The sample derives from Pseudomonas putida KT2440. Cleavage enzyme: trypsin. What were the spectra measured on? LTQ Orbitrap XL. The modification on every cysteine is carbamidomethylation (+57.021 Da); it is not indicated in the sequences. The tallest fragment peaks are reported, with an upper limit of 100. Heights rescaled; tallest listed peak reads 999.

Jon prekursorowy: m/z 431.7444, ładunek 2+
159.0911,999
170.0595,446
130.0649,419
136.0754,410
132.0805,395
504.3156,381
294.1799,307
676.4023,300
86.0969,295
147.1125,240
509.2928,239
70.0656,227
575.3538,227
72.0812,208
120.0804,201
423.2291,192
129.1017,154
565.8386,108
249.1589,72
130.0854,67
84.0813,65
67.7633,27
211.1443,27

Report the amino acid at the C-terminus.
Lysine [K].

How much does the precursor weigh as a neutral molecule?
A neutral mass of 861.474 Da follows from (m/z − 1.00728) × 2.

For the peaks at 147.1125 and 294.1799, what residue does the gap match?
Delta = 147.0674; match: phenylalanine (F) (residue mass 147.0684).

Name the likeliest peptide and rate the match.
1. WTAPLFK | 0.99

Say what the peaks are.
m/z 70.0656: imm(P)
m/z 84.0813: imm(K-NH3)
m/z 86.0969: imm(L/I)
m/z 120.0804: imm(F)
m/z 129.1017: y1-H2O
m/z 130.0854: y1-NH3
m/z 147.1125: y1
m/z 159.0911: imm(W)
m/z 211.1443: PL internal
m/z 294.1799: y2
m/z 423.2291: p-NH3²⁺
m/z 504.3156: y4
m/z 575.3538: y5
m/z 676.4023: y6

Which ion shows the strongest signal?
m/z: 159.0911 | Ion: imm(W) | Description: the immonium ion of tryptophan